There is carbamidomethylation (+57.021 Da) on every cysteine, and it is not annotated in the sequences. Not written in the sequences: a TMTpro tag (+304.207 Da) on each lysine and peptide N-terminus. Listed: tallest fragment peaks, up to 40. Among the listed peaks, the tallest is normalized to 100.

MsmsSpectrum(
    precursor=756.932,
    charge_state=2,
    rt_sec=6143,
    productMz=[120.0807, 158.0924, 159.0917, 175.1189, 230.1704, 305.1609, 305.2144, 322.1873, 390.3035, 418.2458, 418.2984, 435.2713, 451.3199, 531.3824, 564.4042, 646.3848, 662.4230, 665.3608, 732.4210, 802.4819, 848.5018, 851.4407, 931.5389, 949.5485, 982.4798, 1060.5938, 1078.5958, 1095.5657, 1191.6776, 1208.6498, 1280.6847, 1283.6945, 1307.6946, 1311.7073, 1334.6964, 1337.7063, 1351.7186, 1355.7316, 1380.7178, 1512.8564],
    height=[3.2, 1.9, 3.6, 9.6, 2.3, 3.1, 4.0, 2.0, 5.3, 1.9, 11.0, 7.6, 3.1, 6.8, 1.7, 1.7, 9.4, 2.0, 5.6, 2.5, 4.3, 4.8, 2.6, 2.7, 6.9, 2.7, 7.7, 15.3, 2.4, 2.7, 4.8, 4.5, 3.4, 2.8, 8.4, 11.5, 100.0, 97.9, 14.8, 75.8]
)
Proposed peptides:
- ILMWTELFR	99%
Modifications: only the fixed ones
Chemical formula: C66[13C]7H114N14[15N]2O16S
Matched intensity: 42%
Bonds covered: 8 of 8
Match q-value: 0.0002
From protein: NADH dehydrogenase [ubiquinone] iron-sulfur protein 8, mitochondrial (Ndufs8, A0A8I6AL00)
Organism: Rattus norvegicus
Measured neutral mass: 1511.849 Da
Ion assignments: 175.1189 [y1] | 322.1873 [y2] | 435.2713 [y3] | 665.3608 [y5] | 851.4407 [y6] | 982.4798 [y7] | 1095.5657 [y8] | 418.2984 [b1] | 531.3824 [b2] | 662.4230 [b3] | 848.5018 [b4] | 949.5485 [b5] | 1078.5958 [b6] | 1191.6776 [b7] | 158.0924 [y1-NH3] | 305.1609 [y2-NH3] | 418.2458 [y3-NH3] | 931.5389 [b5-H2O] | 390.3035 [a1] | 1512.8564 [prec] | 120.0807 [immonium F] | 159.0917 [immonium W] | 305.2144 [tag ion]

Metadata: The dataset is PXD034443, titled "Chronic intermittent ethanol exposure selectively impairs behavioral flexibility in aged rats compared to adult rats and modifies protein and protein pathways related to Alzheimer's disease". In terms of species, the sample is from Rattus norvegicus. Recorded for this sample: material: hippocampus; time: aged (70 weeks old at start); tmt mix: ethanol gavage and water gavage rats; fraction: 6. Enzymatic digestion was performed using trypsin. Acquired on Q Exactive HF.